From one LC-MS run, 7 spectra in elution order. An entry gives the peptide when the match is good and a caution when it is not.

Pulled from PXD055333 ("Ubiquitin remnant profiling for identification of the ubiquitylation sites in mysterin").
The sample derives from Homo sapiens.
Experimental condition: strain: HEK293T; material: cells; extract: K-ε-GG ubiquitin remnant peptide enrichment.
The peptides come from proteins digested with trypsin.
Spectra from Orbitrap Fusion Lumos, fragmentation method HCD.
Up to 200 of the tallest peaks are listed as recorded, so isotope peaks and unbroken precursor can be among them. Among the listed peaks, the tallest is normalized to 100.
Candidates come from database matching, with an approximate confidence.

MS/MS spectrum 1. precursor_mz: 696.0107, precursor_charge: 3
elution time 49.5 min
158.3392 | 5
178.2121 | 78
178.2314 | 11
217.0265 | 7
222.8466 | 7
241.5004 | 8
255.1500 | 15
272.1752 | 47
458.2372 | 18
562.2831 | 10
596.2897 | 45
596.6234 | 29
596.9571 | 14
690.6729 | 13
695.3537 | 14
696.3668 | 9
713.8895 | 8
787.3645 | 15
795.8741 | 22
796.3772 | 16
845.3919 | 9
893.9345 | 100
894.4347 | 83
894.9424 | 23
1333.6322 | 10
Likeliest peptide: WLPVQESSTDDK[GG]KPGER - 0.45 or WLPVQESSTDDKK[GG]PGER - 0.45
Same sequence; the site is what is uncertain.
Neutral mass: 2085.010 Da
What each peak is, taking the likeliest candidate: a2 272.1752, y4 458.2372, y15(3+) 596.2897, y15(3+) 13C 596.6234, y15(3+) 13C2 596.9571, y13-NH3(2+) 787.3645, y13(2+) 795.8741, y13(2+) 13C 796.3772, y15(2+) 893.9345, y15(2+) 13C 894.4347, y15(2+) 13C2 894.9424, y11 1333.6322

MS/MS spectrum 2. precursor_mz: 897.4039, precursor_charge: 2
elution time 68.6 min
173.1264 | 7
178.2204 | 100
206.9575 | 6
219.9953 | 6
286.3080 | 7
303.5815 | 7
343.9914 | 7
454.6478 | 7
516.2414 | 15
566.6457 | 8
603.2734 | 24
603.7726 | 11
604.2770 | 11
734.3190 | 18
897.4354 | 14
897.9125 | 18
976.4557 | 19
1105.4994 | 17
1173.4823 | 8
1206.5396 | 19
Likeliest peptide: [Gln->pyro-Glu]-QFLSETEK[GG]MSPEDR - 0.90
PTMs: cyclisation to pyroglutamate on the N-terminus and a diglycine remnant of ubiquitin on K8 | Chemical formula: C75H116N20O29S | Calculated monoisotopic mass: 1792.7938 Da | Backbone bonds with an ion: 6 of 13 | Neutral mass: 1792.793 Da
What each peak is: y4 516.2414, y5 603.2734, int. TEK[GG]M 604.2770, y6 734.3190, y7 976.4557, y8 1105.4994, y9 1206.5396

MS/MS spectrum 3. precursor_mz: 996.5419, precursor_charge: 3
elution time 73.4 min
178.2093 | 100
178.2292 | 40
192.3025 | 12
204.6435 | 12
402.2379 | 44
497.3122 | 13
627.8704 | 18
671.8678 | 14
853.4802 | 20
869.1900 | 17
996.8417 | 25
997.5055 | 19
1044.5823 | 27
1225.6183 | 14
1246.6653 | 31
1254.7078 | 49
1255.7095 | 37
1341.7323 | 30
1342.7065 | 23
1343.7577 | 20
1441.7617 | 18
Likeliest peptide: ASKPLPPAPAPDEYLVSPITGEK[GG]IPASK - 0.60
Neutral mass: 2986.604 Da
What each peak is: y4 402.2379, b5 497.3122, y11(2+) 627.8704, y9 1044.5823, y11 1254.7078, y11 13C 1255.7095, y12 1341.7323, y25-NH3(2+) 1342.7065

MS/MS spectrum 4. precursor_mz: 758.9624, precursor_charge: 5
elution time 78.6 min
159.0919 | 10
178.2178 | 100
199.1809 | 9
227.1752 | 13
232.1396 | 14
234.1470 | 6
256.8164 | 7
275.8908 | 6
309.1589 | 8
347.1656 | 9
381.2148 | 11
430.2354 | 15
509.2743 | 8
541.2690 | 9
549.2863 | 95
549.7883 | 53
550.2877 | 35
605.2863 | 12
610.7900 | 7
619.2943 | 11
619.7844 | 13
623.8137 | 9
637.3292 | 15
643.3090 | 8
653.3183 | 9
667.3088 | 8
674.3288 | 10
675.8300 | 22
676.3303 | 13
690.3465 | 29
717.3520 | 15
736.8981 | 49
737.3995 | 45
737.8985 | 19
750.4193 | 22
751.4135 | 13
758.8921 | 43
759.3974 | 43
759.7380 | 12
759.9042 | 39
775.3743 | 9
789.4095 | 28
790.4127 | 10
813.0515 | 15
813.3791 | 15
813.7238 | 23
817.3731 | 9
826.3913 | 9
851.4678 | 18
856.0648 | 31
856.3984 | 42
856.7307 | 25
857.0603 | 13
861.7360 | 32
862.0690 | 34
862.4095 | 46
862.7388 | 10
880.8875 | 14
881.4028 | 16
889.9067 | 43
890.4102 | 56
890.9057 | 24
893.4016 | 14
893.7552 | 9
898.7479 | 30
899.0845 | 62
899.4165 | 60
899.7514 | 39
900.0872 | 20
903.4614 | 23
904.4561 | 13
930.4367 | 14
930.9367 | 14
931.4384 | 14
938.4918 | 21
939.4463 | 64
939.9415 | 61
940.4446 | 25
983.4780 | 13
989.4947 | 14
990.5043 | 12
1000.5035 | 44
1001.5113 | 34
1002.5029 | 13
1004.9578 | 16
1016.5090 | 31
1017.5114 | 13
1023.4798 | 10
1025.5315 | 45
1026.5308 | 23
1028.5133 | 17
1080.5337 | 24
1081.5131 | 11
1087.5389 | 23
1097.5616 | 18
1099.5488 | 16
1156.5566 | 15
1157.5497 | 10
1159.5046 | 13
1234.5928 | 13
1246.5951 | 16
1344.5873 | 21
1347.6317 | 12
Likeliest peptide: MDRYDK[GG]SNILWDKEHIYDEQPPNVEEWVK - 0.90
PTMs: a diglycine remnant of ubiquitin on K6 | Chemical formula: C169H248N44O54S | Calculated monoisotopic mass: 3789.7733 Da | Backbone bonds with an ion: 11 of 28 | Neutral mass: 3789.776 Da
What each peak is: immonium W 159.0919, int. PPN 309.1589, y9(2+) 549.2863, y9(2+) 13C 549.7883, y9(2+) 13C2 550.2877, b9(2+) 619.2943, b10-NH3(2+) 667.3088, b10(2+) 675.8300, b10(2+) 13C 676.3303, y5 690.3465, y6 789.4095, y6 13C 790.4127, b18(3+) 813.0515, b18(3+) 13C 813.3791, b12-H2O(2+) 817.3731, b12(2+) 826.3913, b19(3+) 856.0648, b19(3+) 13C 856.3984, b19(3+) 13C2 856.7307, b19(3+) 13C3 857.0603, b20(3+) 898.7479, b20(3+) 13C 899.0845, b20(3+) 13C2 899.4165, b20(3+) 13C3 899.7514, y7 903.4614, y8-NH3 983.4780, y8 1000.5035, y8 13C 1001.5113, b15(2+) 1023.4798, y9-NH3 1080.5337, y9 1097.5616, b20(2+) 1347.6317

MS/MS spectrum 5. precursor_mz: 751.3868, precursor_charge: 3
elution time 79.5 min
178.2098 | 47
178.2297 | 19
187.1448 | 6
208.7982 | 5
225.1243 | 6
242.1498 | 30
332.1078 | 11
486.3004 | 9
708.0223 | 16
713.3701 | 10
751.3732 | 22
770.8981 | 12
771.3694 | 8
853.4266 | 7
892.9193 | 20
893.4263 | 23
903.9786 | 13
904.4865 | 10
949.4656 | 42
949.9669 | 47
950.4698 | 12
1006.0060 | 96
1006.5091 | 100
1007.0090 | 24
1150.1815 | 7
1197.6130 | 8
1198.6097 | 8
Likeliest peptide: LQLLEDDK[GG]ENRYWIFR - 0.90
PTMs: a diglycine remnant of ubiquitin on K8 | Chemical formula: C102H154N28O30 | Calculated monoisotopic mass: 2251.1386 Da | Backbone bonds with an ion: 6 of 15 | Neutral mass: 2251.139 Da
What each peak is: b2-NH3 225.1243, b2 242.1498, y9(2+) 713.3701, y10(2+) 770.8981, y12(2+) 892.9193, y12(2+) 13C 893.4263, y13(2+) 949.4656, y13(2+) 13C 949.9669, y13(2+) 13C2 950.4698, y14(2+) 1006.0060, y14(2+) 13C 1006.5091, y14(2+) 13C2 1007.0090, b9 1198.6097

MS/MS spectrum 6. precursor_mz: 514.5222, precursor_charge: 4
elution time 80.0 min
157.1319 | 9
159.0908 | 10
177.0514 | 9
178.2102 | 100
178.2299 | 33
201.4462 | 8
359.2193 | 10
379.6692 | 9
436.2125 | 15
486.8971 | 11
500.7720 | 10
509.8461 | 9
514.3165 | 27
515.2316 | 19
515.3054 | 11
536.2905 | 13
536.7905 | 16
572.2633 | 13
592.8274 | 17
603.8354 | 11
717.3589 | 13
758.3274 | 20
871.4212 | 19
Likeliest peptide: RHDYWLLAGIINHGYAR - 0.90
PTMs: none | Chemical formula: C95H139N29O23 | Calculated monoisotopic mass: 2054.0599 Da | Backbone bonds with an ion: 5 of 16 | Neutral mass: 2054.060 Da
What each peak is: immonium W 159.0908, b5(2+) 379.6692, b6(2+) 436.2125, y9(2+) 500.7720, y10(2+) 536.2905, y10(2+) 13C 536.7905, b4 572.2633, y11(2+) 592.8274, b5 758.3274, b6 871.4212

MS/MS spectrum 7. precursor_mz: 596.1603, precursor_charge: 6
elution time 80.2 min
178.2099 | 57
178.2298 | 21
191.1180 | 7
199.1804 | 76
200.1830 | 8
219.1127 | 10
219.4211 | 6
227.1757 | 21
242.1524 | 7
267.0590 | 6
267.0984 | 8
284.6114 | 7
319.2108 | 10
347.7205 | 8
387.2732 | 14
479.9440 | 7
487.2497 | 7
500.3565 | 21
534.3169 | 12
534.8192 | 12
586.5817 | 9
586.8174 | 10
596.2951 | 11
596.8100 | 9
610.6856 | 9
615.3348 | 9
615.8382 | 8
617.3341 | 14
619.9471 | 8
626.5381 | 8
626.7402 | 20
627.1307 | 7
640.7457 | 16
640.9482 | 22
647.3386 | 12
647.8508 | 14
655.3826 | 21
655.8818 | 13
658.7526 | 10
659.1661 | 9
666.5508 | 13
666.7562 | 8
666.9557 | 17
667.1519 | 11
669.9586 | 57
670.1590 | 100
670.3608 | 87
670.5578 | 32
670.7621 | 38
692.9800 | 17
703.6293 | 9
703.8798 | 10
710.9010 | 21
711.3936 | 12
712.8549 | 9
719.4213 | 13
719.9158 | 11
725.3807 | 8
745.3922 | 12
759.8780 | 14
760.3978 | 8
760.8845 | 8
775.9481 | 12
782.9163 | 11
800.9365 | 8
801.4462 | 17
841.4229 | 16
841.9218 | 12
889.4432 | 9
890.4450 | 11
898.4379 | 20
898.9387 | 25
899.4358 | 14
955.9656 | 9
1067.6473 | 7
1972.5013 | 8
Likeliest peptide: LIFAGKQLEDGRTLSDYNIQK[GG]ESTLHLVLR - 0.60 or LIFAGK[GG]QLEDGRTLSDYNIQKESTLHLVLR - 0.30
Same sequence; the site is what is uncertain.
Neutral mass: 3570.918 Da
What each peak is, taking the likeliest candidate: a2 199.1804, a2 13C 200.1830, b2 227.1757, y5(2+) 319.2108, y3 387.2732, y11(3+) 479.9440, y4 500.3565, y9(2+) 534.3169, y9(2+) 13C 534.8192, b11(2+) 586.8174, y10(2+) 655.3826, y10(2+) 13C 655.8818, y11-NH3(2+) 710.9010, y11(2+) 719.4213, y12(2+) 775.9481